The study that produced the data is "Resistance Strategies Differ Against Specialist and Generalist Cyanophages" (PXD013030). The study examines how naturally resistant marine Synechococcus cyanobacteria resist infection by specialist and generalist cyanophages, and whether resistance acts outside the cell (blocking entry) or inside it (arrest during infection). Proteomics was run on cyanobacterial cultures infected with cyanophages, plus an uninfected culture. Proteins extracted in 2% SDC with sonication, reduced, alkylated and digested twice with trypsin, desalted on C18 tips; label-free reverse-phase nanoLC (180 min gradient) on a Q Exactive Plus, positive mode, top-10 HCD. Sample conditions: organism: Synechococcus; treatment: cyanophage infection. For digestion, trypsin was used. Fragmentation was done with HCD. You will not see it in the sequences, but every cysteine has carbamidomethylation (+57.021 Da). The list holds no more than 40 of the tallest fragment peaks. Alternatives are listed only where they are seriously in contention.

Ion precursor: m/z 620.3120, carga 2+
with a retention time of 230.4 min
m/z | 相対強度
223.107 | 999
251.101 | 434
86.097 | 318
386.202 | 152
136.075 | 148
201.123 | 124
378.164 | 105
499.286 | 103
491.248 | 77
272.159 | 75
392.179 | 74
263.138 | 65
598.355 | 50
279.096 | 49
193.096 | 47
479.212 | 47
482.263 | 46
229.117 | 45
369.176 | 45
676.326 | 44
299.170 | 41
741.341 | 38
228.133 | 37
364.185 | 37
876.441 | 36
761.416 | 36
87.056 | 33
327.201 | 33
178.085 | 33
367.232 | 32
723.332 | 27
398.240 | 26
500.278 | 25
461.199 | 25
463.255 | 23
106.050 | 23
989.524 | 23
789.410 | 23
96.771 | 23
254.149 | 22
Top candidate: SYLDYVINALS(-18.01)
Assignment confidence: 85%
Formula: C58H86N12O18 | Theoretical neutral mass: 1238.6183 Da | Error: -7.1 ppm | Matched intensity: 93% | Observed mass: 1238.609 Da | Residues the ladder does not order: S1-Y2, L10-S11
Annotation:
  86.097 immonium L/I
  87.056 immonium N
  136.075 immonium Y
  201.123 y2
  223.107 a2
  228.133 IN internal
  229.117 LD internal
  251.101 b2
  254.149 y3-H2O
  263.138 YV internal
  272.159 y3
  279.096 DY internal
  299.170 INA internal
  327.201 VIN internal
  364.185 b3
  369.176 y4-NH3
  378.164 DYV internal
  386.202 y4
  392.179 YLD internal
  398.240 VINA internal
  461.199 b4-H2O
  479.212 b4
  482.263 y5-NH3
  491.248 LDYV internal
  499.286 y5
  598.355 y6
  723.332 b6-H2O
  741.341 b6
  761.416 y7
  876.441 y8
  989.524 y9